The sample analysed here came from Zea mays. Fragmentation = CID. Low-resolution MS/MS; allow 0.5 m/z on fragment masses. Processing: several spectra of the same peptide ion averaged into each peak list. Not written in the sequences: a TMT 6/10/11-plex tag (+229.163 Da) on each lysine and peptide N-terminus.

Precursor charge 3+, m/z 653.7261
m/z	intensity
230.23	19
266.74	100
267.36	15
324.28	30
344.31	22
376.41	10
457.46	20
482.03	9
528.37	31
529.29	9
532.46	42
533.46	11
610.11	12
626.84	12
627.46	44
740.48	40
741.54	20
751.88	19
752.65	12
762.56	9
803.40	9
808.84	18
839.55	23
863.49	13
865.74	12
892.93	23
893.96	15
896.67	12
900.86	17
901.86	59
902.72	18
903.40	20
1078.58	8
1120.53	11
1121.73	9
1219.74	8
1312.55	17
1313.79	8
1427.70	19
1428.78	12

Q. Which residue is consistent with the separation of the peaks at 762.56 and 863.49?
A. The match is threonine (T): gap 100.93, residue mass 101.05.

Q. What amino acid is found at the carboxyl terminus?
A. Arginine, symbol R.

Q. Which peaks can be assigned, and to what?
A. y2^2 at 266.74, y3^2 at 324.28, y4 at 762.56, y5 at 863.49, y6^2 at 482.03, y8 at 1120.53, y9 at 1219.74, y12^2 at 751.88, y13^2 at 808.84, b1 at 344.31, b2 at 457.46, b3 at 528.37, b4 at 627.46, b5 at 740.48, b6 at 839.55, b7 at 896.67, b11 at 1312.55, b12 at 1427.70, b13^2 at 892.93, y2 or y7^2 at 532.46, b3 iso1 at 529.29, b5 iso1 at 741.54, b12 iso1 at 1428.78

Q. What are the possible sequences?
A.
  NIAVIVGTVTDDKR - 99%

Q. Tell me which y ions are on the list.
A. y2, y3, y4, y5, y6, y8, y9, y12 and y13.